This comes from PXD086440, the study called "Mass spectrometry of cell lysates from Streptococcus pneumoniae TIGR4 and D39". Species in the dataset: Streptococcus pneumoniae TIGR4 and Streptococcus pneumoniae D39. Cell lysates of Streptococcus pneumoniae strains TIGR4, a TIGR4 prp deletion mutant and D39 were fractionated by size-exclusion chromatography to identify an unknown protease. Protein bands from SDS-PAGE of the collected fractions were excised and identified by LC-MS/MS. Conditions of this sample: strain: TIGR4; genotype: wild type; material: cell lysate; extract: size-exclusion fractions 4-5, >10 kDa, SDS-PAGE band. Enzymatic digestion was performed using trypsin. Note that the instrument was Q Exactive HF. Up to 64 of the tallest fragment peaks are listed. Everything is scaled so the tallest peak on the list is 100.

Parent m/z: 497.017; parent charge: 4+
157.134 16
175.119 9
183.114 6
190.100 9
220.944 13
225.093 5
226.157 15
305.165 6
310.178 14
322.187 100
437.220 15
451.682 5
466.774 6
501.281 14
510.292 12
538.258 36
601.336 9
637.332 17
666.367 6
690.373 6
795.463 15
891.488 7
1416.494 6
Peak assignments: 175.119: y1+, 226.157: b2+, 305.165: y2-NH3+, 310.178: b3-NH3+, 322.187: y2+, 437.220: y3+, 466.774: b8++, 501.281: b9-H2O++, 510.292: b9++, 538.258: y4+, 601.336: b11-H2O++, 637.332: y5+, 795.463: b7+
Peptide call: KPTIQVQHSVTEVTDFR
Certainty: 0.99
Molecular formula: C87H141N25O28
Calculated mass: 1984.0378 Da
Source protein: Alpha-galactosidase (aga, A0A0H2ZLX3)
Position in protein: 83-99
Precursor neutral mass: 1984.039 Da